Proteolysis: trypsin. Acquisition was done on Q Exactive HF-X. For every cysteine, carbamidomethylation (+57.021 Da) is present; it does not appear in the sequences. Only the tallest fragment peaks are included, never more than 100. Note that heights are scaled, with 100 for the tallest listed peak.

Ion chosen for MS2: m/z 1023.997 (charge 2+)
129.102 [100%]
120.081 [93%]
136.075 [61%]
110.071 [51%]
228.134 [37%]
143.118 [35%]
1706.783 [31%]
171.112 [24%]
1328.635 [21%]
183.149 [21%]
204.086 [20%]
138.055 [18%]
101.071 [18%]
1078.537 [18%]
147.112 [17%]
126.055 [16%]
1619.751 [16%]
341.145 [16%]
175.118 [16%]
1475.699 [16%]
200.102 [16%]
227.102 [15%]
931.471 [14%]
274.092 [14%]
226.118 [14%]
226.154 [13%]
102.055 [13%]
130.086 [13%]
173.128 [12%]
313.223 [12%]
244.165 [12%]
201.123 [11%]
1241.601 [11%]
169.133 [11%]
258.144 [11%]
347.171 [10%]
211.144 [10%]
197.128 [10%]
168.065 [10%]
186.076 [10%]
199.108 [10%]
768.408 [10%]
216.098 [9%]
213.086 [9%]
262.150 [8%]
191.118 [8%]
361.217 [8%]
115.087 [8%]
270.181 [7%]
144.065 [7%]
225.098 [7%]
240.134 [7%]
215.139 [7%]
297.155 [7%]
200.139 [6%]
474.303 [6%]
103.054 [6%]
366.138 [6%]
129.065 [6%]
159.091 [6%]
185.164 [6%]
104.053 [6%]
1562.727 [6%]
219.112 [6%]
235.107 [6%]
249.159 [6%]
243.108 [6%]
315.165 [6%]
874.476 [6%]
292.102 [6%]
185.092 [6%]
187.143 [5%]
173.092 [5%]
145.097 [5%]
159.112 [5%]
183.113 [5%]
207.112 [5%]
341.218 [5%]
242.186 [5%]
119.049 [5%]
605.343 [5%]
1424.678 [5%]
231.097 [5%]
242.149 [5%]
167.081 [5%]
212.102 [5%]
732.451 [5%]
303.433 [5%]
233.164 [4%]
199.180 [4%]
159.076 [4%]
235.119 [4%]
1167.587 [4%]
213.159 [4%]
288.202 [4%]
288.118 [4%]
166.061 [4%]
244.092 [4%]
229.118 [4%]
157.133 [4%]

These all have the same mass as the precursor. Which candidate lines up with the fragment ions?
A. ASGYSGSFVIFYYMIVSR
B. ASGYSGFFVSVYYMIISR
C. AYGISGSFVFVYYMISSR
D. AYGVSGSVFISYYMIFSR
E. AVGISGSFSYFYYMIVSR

Final answer: E, AVGISGSFSYFYYMIVSR.

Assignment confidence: high, 90%
Peak labels: 104.053 = immonium M, 120.081 = immonium F, 136.075 = immonium Y, 143.118 = a(2), 171.112 = b(2), 175.118 = y(1), 200.139 = a(3), 228.134 = b(3), 240.134 = internal GIS-H2O, 258.144 = internal GIS, 262.150 = y(2), 270.181 = internal VGI, 313.223 = a(4), 315.165 = internal GISG, 341.218 = b(4), 361.217 = y(3), 474.303 = y(4), 605.343 = y(5), 768.408 = y(6), 931.471 = y(7), 1078.537 = y(8), 1241.601 = y(9), 1328.635 = y(10), 1475.699 = y(11), 1562.727 = y(12), 1619.751 = y(13), 1706.783 = y(14)